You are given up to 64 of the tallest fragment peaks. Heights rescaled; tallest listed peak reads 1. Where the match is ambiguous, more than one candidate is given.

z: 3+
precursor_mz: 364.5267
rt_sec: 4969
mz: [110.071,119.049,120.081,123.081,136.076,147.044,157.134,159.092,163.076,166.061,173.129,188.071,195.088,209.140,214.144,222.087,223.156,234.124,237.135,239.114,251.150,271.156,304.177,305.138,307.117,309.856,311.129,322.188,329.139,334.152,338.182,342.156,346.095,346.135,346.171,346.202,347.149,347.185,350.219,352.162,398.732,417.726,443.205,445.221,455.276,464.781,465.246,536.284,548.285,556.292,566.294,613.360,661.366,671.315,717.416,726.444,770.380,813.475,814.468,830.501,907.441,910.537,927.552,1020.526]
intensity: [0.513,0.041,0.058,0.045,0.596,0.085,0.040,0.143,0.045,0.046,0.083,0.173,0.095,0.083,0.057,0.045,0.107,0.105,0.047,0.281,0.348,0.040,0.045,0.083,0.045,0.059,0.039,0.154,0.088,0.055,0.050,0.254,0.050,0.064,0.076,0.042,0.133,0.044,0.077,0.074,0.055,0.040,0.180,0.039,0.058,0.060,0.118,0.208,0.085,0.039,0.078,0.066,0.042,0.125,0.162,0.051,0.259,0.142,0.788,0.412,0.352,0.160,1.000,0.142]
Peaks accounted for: 110.071 [imm. H]; 907.441 [y(7)]; 770.380 [y(6)]; 342.156 [y(2)]; 536.284 [b(5)]; 443.205 [y(3)]; 322.188 [b(3)]; 159.092 [imm. W]; 1020.526 [y(8)]; 671.315 [y(5)]; 465.246 [internal LHVD]; 350.219 [internal LHV]; 352.162 [internal HVD]; 304.177 [b(3)-H2O]; 157.134 [a(2)]; 445.221 [y(7)-H2O 2+]; 556.292 [y(4)]
Proposed peptides:
- ALHVDITHW	0.99
Modifications: none | Elemental formula: C51H74N14O13 | Monoisotopic mass: 1090.5560 Da | Precursor error: +2.1 ppm | Source protein: Dihydropyrimidinase-related protein 3 (DPYSL3, Q14195)

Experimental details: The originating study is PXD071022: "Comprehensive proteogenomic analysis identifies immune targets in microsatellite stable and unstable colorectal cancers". Organism(s): Homo sapiens. HLA class I immunopeptidomics of primary colorectal tumours was combined with matched RNA-seq. The aim was to find tumour-associated and aberrantly expressed tumour-specific antigens, and to test whether microsatellite-stable tumours are antigen poor compared with microsatellite-unstable ones. Each tumour gave one immunoprecipitation, injected twice. Recorded for this sample: material: primary tumor tissue (colon); clinical group: gastrointestinal stromal tumor; extract: HLA class I peptides (W6/32 immunoprecipitation). Prep note: protease digestion skipped. The data come from Orbitrap Ascend.